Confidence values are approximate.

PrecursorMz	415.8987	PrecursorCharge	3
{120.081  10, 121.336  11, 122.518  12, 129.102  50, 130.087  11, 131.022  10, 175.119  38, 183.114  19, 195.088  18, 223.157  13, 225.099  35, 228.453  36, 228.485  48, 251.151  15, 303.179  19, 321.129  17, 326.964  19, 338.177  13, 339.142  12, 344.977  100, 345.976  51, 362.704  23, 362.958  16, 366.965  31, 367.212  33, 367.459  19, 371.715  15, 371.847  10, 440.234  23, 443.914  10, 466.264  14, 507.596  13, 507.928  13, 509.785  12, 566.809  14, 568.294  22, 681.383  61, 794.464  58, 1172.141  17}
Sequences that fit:
1) LNSHLIQHQR (99%)
Modifications: none | Formula: C53H88N20O15 | Error: +0.4 ppm | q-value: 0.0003 | Source protein: Zinc finger protein 655 (ZNF655, Q8N720) | Position in protein: 391-400 | Observed mass: 1244.674 Da | Residues whose order the peaks leave open: none
Assigned peaks:
- y5, 681.383
- y6, 794.464
- y1, 175.119
- y3, 440.234
- y4, 568.294
- y2, 303.179
- internal NSH-H2O, 321.129
- y7 2+, 466.264
- y9 2+, 566.809
- internal NSH, 339.142
- y8 2+, 509.785

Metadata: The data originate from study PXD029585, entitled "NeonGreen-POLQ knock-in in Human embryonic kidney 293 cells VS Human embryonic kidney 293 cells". Organism of origin: Homo sapiens. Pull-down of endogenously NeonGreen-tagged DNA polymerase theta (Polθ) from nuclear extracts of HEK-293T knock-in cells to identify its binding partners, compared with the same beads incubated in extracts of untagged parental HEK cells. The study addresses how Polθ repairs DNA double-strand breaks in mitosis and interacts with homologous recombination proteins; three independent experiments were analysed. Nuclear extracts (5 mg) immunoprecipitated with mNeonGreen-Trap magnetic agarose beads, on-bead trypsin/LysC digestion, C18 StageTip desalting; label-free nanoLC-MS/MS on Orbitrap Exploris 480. The proteins underwent trypsin digestion. Fragmentation: HCD; instrument: Orbitrap Exploris 480.